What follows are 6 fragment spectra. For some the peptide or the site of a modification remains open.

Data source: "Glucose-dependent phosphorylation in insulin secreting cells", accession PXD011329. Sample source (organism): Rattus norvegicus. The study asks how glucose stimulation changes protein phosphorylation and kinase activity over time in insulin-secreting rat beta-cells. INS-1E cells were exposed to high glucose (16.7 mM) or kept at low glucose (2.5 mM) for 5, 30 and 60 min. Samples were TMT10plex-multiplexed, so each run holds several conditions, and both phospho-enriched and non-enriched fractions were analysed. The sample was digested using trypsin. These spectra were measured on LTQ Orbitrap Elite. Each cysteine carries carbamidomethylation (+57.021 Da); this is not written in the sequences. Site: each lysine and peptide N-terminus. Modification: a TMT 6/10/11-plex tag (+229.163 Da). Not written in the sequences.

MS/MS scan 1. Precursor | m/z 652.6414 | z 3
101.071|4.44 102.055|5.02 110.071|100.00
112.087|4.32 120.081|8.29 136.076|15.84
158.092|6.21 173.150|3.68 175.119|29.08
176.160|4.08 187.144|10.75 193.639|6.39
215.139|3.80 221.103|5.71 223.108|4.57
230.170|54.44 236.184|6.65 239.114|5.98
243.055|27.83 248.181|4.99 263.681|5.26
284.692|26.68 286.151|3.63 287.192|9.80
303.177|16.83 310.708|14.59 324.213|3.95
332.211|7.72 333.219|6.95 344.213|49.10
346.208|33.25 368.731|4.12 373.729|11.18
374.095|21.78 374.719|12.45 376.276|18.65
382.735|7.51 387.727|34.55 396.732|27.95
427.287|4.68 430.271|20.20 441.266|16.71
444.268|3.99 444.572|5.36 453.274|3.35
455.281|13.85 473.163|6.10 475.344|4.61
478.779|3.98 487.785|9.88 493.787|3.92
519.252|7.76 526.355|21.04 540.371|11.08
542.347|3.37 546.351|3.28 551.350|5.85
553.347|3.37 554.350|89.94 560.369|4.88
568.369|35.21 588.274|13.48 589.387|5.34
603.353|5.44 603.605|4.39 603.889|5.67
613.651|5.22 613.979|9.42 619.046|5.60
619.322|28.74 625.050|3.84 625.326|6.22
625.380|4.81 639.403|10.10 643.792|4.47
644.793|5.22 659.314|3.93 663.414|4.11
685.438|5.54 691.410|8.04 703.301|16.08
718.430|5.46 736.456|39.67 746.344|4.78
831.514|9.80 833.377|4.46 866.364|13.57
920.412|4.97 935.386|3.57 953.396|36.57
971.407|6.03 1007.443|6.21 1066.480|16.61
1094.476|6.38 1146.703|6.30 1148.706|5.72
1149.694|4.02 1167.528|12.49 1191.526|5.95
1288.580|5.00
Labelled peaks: 175.119 [y1], 303.177 [y2], 519.252 [y4], 344.213 [b1], 441.266 [b2], 554.350 [b3], 691.410 [b4], 346.208 [b4++], 396.732 [b5++], 453.274 [b6++], 158.092 [y1-NH3], 286.151 [y2-NH3], 588.274 [y5-H3PO4], 703.301 [y6-H3PO4], 866.364 [y7-H3PO4], 953.396 [y8-H3PO4], 1066.480 [y9-H3PO4], 1167.528 [y10-H3PO4], 387.727 [b5-H2O++], 444.268 [b6-H2O++], 487.785 [b7-H2O++], 526.355 [a3], 663.414 [a4], 187.144 [internal-TL-CO], 215.139 [internal-TL], 221.103 [internal-HT-H2O], 239.114 [internal-HT], 101.071 [Q immonium], 102.055 [E immonium], 110.071 [H immonium], 112.087 [R-NH3 immonium], 136.076 [Y immonium], 230.170 [intact tag]
ID: NPLHTLSYDS[Phospho]SEQR
Est. probability: 95%
Also possible: none
Bonds covered: 9 of 13

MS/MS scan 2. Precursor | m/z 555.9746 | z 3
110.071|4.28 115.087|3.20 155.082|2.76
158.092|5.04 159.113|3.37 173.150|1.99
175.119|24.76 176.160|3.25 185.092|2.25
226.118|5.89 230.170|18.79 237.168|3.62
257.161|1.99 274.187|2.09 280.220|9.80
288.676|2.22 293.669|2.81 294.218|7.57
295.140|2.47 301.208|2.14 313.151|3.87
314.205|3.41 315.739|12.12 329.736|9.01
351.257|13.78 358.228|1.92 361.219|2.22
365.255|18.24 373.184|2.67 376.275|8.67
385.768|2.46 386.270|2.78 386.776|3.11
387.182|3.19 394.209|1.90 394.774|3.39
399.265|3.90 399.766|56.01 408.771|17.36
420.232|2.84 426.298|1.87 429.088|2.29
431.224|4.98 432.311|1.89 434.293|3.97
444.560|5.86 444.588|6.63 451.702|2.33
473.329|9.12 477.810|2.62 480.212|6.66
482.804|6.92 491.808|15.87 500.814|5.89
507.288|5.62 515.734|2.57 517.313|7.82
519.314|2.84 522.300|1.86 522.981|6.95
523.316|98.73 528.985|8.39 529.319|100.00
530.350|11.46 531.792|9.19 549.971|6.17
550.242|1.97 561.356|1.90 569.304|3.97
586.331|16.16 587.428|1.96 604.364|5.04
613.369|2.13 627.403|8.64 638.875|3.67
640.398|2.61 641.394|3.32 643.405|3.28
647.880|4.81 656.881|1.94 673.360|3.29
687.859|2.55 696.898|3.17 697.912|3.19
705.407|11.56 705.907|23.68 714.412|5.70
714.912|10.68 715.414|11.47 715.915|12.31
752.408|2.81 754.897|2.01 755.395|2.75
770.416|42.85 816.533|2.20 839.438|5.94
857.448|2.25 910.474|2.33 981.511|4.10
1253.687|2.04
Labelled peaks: 175.119 [y1], 274.187 [y2], 361.219 [y3], 586.331 [y5], 293.669 [y5++], 673.360 [y6], 770.416 [y7], 587.428 [b1], 294.218 [b1++], 329.736 [b2++], 365.255 [b3++], 158.092 [y1-NH3], 257.161 [y2-NH3], 569.304 [y5-NH3], 752.408 [y7-H2O], 839.438 [y8-H3PO4], 910.474 [y9-H3PO4], 981.511 [y10-H3PO4], 399.766 [b4-H3PO4++], 491.808 [b6-H3PO4++], 531.792 [b6-H2O++], 604.364 [b8-H3PO4++], 647.880 [b9-H3PO4++], 687.859 [b9-H2O++], 523.316 [p-H3PO4+++], 549.971 [p-H2O+++], 185.092 [internal-PS], 226.118 [internal-PQ], 295.140 [internal-SPQ-H2O], 313.151 [internal-SPQ], 230.170 [intact tag]
ID: KAAS[Phospho]PSPQSVR
Est. probability: 98%
Also possible: none
Bonds covered: 9 of 10; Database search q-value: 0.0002

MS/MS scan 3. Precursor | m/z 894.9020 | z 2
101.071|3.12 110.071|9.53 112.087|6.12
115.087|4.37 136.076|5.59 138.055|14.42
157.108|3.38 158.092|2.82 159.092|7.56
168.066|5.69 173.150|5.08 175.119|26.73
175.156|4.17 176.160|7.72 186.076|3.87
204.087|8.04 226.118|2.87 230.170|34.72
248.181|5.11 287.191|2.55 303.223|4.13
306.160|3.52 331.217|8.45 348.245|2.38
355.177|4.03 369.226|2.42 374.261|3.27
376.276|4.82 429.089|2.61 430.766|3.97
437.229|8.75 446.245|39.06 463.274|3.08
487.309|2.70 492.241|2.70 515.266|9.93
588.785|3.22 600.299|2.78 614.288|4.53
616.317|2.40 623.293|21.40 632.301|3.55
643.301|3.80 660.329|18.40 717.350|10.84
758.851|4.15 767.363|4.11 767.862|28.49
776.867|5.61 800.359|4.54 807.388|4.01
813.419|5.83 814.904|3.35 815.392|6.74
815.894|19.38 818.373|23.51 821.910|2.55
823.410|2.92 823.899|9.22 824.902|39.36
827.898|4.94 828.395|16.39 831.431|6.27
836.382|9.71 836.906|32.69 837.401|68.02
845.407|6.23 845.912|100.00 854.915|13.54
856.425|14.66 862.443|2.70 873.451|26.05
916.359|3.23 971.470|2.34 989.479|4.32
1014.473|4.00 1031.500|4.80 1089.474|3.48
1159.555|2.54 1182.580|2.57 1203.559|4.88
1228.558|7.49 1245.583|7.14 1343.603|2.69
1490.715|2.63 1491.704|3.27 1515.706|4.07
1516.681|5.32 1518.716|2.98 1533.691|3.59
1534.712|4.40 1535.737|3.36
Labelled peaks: 175.119 [y1], 306.160 [y2], 492.241 [y3], 660.329 [y5], 873.451 [y7], 437.229 [y7++], 588.785 [y10++], 331.217 [b1], 446.245 [b2], 157.108 [y1-H2O], 158.092 [y1-NH3], 643.301 [y5-NH3], 856.425 [y7-NH3], 1245.583 [y11-H3PO4], 623.293 [y11-H3PO4++], 515.266 [b3-H3PO4], 616.317 [b4-H3PO4], 818.373 [b6-H3PO4], 1031.500 [b8-H3PO4], 600.299 [b10-H3PO4++], 758.851 [b12-H3PO4++], 303.223 [a1], 845.912 [p-H3PO4++], 355.177 [internal-PAW], 112.087 [R-NH3 immonium], 159.092 [W immonium], 230.170 [intact tag]
ID: TDS[Phospho]TSDGRPAWMR
Est. probability: 90%
Also possible: TDSTS[Phospho]DGRPAWMR (5%)
These differ only in where the modification sits.
Bonds covered: 8 of 12; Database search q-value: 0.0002

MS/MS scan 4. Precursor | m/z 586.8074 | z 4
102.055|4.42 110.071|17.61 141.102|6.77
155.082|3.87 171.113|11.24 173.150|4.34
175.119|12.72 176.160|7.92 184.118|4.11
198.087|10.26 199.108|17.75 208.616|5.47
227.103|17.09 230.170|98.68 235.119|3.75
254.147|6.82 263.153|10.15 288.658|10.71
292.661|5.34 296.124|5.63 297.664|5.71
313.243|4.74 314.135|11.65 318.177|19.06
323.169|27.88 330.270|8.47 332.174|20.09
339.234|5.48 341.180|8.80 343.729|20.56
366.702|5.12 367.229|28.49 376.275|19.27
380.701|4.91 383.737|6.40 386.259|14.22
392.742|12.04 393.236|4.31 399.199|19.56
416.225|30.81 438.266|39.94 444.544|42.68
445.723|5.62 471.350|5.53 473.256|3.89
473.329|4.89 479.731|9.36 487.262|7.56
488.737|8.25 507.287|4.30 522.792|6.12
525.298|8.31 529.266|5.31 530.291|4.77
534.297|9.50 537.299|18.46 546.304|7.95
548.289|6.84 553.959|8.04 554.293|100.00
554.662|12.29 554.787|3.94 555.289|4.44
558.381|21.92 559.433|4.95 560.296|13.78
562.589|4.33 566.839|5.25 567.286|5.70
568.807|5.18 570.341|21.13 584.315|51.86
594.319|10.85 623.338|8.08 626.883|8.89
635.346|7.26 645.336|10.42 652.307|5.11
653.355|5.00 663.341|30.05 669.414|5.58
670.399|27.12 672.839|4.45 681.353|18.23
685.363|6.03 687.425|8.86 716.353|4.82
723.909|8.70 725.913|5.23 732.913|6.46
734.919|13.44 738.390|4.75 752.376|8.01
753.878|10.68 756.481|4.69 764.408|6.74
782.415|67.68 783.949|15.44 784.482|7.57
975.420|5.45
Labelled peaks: 175.119 [y1], 416.225 [y4], 208.616 [y4++], 487.262 [y5], 584.315 [y6], 292.661 [y6++], 685.363 [y7], 782.415 [y8], 570.341 [y9++], 626.883 [y10++], 670.399 [y11++], 734.919 [y12++], 367.229 [b1], 184.118 [b1++], 438.266 [b2], 525.298 [b3], 263.153 [b3++], 553.959 [b11+++], 399.199 [y4-NH3], 567.286 [y6-NH3], 764.408 [y8-H2O], 725.913 [y12-H2O++], 507.287 [b3-H2O], 254.147 [b3-H2O++], 594.319 [b4-H3PO4], 297.664 [b4-H3PO4++], 681.353 [b5-H3PO4], 341.180 [b5-H3PO4++], 732.913 [b10-H3PO4++], 339.234 [a1], 155.082 [internal-PG], 171.113 [internal-PT-CO], 199.108 [internal-PT], 227.103 [internal-PE], 296.124 [internal-SPE-H2O], 314.135 [internal-SPE], 323.169 [internal-PAPG], 471.350 [internal-LK], 558.381 [internal-SLK], 687.425 [internal-ESLK], 102.055 [E immonium], 110.071 [H immonium], 230.170 [intact tag]
ID: HASS[Phospho]SPESLKPTPAPGSR
Est. probability: 70%
Also possible: HASSS[Phospho]PESLKPTPAPGSR (25%); HAS[Phospho]SSPESLKPTPAPGSR (5%)
These differ only in where the modification sits.

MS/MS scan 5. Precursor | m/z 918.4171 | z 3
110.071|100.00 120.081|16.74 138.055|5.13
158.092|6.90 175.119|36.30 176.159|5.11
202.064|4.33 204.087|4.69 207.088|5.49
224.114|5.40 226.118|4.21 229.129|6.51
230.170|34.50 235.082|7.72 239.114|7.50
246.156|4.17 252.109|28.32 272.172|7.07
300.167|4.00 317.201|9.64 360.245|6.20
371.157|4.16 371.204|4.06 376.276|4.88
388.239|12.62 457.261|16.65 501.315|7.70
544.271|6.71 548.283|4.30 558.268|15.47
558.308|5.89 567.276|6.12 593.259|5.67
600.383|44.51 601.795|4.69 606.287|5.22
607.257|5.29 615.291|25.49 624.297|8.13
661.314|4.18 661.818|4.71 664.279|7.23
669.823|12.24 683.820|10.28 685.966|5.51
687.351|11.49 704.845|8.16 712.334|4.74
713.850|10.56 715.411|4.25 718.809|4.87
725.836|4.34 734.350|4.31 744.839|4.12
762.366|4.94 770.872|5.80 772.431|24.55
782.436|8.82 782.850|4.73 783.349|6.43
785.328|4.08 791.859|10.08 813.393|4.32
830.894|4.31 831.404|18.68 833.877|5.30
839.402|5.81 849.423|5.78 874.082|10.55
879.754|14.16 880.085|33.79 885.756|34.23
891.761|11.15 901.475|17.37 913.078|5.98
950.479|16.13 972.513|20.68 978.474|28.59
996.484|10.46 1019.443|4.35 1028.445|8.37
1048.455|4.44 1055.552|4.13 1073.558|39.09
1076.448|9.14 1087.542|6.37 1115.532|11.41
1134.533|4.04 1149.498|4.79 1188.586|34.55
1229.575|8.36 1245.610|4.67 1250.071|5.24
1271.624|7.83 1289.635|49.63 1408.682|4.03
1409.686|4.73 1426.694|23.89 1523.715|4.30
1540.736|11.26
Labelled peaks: 175.119 [y1], 246.156 [y2], 501.315 [y5], 600.383 [y6], 715.411 [y7], 772.431 [y8], 901.475 [y9], 972.513 [y10], 1073.558 [y11], 1188.586 [y12], 1289.635 [y13], 1426.694 [y14], 713.850 [y14++], 1540.736 [y15], 770.872 [y15++], 839.402 [y16++], 317.201 [b1], 388.239 [b2], 785.328 [b5], 1076.448 [b8], 607.257 [b9++], 664.279 [b10++], 158.092 [y1-NH3], 229.129 [y2-NH3], 300.167 [y3-NH3], 371.204 [y4-NH3], 1055.552 [y11-H2O], 1271.624 [y13-H2O], 1408.682 [y14-H2O], 704.845 [y14-H2O++], 1523.715 [y15-NH3], 830.894 [y16-NH3++], 457.261 [b3-H3PO4], 558.308 [b4-H3PO4], 687.351 [b5-H3PO4], 831.404 [b7-H3PO4], 978.474 [b8-H3PO4], 1115.532 [b9-H3PO4], 558.268 [b9-H3PO4++], 1229.575 [b10-H3PO4], 615.291 [b10-H3PO4++], 683.820 [b11-H3PO4++], 734.350 [b12-H3PO4++], 791.859 [b13-H3PO4++], 1028.445 [b18-H3PO4++], 1134.533 [b20-H3PO4++], 360.245 [a2], 1048.455 [a8], 885.756 [p-H3PO4+++], 224.114 [internal-HN-CO], 239.114 [internal-HT], 252.109 [internal-HN], 110.071 [H immonium], 120.081 [F immonium], 230.170 [intact tag], 1409.686 [y14-H2O iso1]
ID: SAS[Phospho]TESGFHNHTDTAEGDVLAAAR
Est. probability: 60%
Also possible: SAST[Phospho]ESGFHNHTDTAEGDVLAAAR (30%)
These differ only in where the modification sits.

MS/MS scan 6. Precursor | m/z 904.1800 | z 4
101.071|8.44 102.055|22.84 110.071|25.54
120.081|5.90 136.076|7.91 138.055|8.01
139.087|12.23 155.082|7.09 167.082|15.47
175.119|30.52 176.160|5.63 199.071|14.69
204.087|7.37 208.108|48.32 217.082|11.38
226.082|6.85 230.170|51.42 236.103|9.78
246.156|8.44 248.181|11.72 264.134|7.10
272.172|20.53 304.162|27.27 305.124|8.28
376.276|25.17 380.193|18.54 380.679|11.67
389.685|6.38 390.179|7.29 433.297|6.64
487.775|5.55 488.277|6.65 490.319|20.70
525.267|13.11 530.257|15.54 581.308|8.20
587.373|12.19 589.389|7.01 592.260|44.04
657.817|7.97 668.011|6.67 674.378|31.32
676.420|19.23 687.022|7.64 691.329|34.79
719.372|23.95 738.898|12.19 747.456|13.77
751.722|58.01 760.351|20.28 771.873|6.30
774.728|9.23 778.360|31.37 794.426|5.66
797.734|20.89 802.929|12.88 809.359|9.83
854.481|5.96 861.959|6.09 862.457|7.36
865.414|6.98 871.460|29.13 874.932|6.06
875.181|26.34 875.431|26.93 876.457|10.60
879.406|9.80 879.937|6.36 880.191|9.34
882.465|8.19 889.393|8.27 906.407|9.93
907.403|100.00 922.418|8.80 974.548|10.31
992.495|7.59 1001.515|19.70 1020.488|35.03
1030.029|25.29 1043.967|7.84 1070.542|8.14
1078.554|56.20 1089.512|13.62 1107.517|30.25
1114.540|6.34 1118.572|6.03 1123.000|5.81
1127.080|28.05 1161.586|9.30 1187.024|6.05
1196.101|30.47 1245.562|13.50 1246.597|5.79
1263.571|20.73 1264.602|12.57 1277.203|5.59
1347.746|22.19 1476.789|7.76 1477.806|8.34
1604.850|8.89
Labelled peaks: 175.119 [y1], 304.162 [y2], 530.257 [y4], 974.548 [y6], 487.775 [y6++], 1347.746 [y9], 674.378 [y9++], 1476.789 [y10], 738.898 [y10++], 1604.850 [y11], 802.929 [y11++], 871.460 [y12++], 581.308 [y12+++], 1001.515 [y14++], 668.011 [y14+++], 1030.029 [y15++], 687.022 [y15+++], 1078.554 [y16++], 719.372 [y16+++], 1127.080 [y17++], 751.722 [y17+++], 865.414 [y20+++], 592.260 [b3], 691.329 [b4], 778.360 [b5], 907.403 [b6], 1020.488 [b7], 1107.517 [b8], 862.457 [y12-H2O++], 1118.572 [y17-NH3++], 1161.586 [y18-H3PO4++], 760.351 [b5-H2O], 889.393 [b6-H2O], 1089.512 [b8-H2O], 1263.571 [b10-H3PO4], 879.406 [a6], 992.495 [a7], 155.082 [internal-PG], 199.071 [internal-SE-H2O], 217.082 [internal-SE], 101.071 [Q immonium], 102.055 [E immonium], 110.071 [H immonium], 136.076 [Y immonium], 230.170 [intact tag], 488.277 [y6++ iso1]
ID: CSDVSELSSS[Phospho]PPGPYHQEPYISKPEER
Est. probability: 95%
Also possible: none
Bonds covered: 18 of 26